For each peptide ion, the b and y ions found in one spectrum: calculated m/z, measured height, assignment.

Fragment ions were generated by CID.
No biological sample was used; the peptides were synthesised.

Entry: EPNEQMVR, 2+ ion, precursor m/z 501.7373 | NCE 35
> 175.119|1000 "y1"
> 274.187|875 "y2"
> 388.690|575 "y6(2+)"
> 405.228|925 "y3"
> 470.188|25 "b4"
> 533.286|900 "y4"
> 662.329|150 "y5"
> 776.372|75 "y6"

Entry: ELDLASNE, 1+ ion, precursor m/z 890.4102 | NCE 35
> 262.103|20 "y2"
> 349.135|40 "y3"
> 358.161|61 "b3"
> 420.173|252 "y4"
> 471.245|101 "b4"
> 533.257|162 "y5"
> 542.282|1000 "b5"
> 629.314|556 "b6"
> 648.284|293 "y6"
> 743.357|556 "b7"
> 761.368|71 "y7"

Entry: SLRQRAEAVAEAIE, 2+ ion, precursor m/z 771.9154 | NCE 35
> 261.145|20 "y2"
> 357.224|50 "b3"
> 421.236|150 "b7(2+)"
> 456.754|60 "b8(2+)"
> 461.224|10 "y4"
> 485.283|40 "b4"
> 506.288|120 "b9(2+)"
> 529.777|20 "y10(2+)"
> 532.261|20 "y5"
> 541.807|190 "b10(2+)"
> 593.807|20 "y11(2+)"
> 606.328|840 "b11(2+)"
> 641.847|1000 "b12(2+)"
> 671.857|70 "y12(2+)"
> 698.389|620 "b13(2+)"
> 702.367|20 "y7"
> 712.421|40 "b6"
> 728.399|80 "y13(2+)"
> 841.464|80 "b7"
> 902.447|10 "y9"
> 912.501|20 "b8"
> 1011.569|20 "b9"
> 1058.548|30 "y10"
> 1082.607|20 "b10"
> 1186.606|40 "y11"
> 1282.686|20 "b12"

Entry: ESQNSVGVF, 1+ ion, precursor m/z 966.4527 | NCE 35
> 459.183|45 "b4"
> 546.215|57 "b5"
> 622.320|34 "y6"
> 645.284|261 "b6"
> 702.305|68 "b7"
> 750.378|34 "y7"
> 801.374|1000 "b8"

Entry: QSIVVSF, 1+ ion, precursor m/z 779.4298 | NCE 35
> 253.118|60 "y2"
> 329.182|220 "b3"
> 352.187|60 "y3"
> 428.250|600 "b4"
> 451.255|120 "y4"
> 527.319|820 "b5"
> 564.339|90 "y5"
> 614.351|1000 "b6"
> 651.371|30 "y6"

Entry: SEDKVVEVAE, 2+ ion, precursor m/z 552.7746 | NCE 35
> 217.082|40 "b2"
> 219.098|370 "y2"
> 318.166|140 "y3"
> 332.109|40 "b3"
> 387.224|10 "y7(2+)"
> 394.195|20 "b7(2+)"
> 443.729|290 "b8(2+)"
> 447.209|370 "y4"
> 460.204|90 "b4"
> 479.248|450 "b9(2+)"
> 509.259|40 "y9(2+)"
> 559.272|90 "b5"
> 645.345|70 "y6"
> 658.341|580 "b6"
> 773.440|30 "y7"
> 787.383|310 "b7"
> 886.452|1000 "b8"
> 888.467|190 "y8"
> 957.489|620 "b9"